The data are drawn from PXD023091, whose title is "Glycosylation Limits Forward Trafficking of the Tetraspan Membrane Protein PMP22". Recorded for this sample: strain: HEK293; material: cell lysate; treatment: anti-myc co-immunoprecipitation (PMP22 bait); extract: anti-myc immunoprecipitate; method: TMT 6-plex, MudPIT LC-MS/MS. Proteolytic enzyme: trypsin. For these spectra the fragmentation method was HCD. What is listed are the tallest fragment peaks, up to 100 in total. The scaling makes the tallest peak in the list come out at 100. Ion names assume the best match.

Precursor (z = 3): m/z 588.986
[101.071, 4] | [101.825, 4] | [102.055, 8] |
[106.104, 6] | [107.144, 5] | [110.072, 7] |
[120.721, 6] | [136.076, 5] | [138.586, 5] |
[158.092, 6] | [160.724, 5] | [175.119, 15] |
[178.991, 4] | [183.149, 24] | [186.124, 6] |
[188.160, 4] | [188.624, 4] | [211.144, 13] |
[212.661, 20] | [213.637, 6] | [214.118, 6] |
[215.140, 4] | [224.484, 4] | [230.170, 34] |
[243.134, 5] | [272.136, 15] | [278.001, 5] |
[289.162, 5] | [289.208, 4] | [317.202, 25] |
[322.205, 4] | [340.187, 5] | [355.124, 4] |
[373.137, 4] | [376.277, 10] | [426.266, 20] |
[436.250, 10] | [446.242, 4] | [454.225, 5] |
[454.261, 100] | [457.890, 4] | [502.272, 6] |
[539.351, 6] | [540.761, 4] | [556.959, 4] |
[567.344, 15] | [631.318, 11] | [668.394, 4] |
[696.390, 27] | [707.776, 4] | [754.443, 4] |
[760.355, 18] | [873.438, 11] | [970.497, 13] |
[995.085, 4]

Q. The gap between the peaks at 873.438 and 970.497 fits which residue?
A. The spacing comes out at 97.059. That corresponds to proline (P), residue mass 97.053.

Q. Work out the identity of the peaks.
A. y1 = 175.12, y2 = 289.16, y4 = 502.27, y5 = 631.32, y6 = 760.36, y7 = 873.44, y8 = 970.50, b1 = 317.20, b2 = 454.26, b3 = 567.34, b4 = 696.39, y1-NH3 = 158.09, y2-NH3 = 272.14, b2-H2O = 436.25, a1 = 289.21, a2 = 426.27, a3 = 539.35, a4 = 668.39, PL-CO internal = 183.15, NV-CO internal = 186.12, PL internal = 211.14, NV internal = 214.12, LE-CO internal = 215.14, LE internal = 243.13, PLE internal = 340.19, EEN-H2O internal = 355.12, EEN internal = 373.14, imm. E = 102.06, imm. H = 110.07, whole tag = 230.17

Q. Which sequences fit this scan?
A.
1. (tmt)-SHLEVPLEENVNR | very high

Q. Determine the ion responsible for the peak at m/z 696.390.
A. The peak at m/z 696.390 is the ion b4, which here means the first 4 residues (SHLE), charge 1+.

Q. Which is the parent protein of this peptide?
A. Coiled-coil domain-containing protein 124 (CCDC124, Q96CT7), residues 122 to 134.

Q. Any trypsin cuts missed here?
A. Missed sites: 0.